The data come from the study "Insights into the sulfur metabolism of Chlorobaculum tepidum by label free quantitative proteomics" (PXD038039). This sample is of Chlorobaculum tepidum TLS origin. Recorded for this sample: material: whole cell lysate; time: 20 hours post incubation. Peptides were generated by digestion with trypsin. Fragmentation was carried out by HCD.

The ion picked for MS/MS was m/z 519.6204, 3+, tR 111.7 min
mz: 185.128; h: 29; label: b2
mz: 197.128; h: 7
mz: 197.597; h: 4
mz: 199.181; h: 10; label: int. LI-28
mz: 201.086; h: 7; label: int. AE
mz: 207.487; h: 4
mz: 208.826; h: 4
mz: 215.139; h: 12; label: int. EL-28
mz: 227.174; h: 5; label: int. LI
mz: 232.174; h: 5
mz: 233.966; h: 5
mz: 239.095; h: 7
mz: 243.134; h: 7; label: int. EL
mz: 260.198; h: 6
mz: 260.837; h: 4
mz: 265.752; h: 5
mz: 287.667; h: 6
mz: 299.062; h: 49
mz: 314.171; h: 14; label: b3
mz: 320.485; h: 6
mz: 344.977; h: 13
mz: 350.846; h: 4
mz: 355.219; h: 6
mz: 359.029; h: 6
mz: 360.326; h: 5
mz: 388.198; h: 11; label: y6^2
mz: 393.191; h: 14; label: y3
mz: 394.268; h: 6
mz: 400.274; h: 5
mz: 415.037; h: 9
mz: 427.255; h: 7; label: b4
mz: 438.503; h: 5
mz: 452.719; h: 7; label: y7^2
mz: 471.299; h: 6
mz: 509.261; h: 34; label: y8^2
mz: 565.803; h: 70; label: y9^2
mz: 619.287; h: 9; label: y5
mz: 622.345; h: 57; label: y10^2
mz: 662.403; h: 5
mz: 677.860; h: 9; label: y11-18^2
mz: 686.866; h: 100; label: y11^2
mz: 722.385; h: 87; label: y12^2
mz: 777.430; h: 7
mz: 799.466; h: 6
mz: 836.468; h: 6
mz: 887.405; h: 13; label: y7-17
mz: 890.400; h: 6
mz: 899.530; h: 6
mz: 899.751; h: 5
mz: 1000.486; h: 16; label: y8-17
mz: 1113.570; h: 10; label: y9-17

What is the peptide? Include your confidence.
1. LAELIIERPESMR: confident, 99%

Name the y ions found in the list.
y3, y5, y6, y7, y8, y9, y10, y11 and y12.

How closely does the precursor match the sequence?
Theory gives m/z 519.6203; the error is then +0.1 ppm.

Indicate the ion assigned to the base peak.
The peak at m/z 686.866 is the ion y11^2, which here means the last 11 residues (ELIIERPESMR), charge 2+.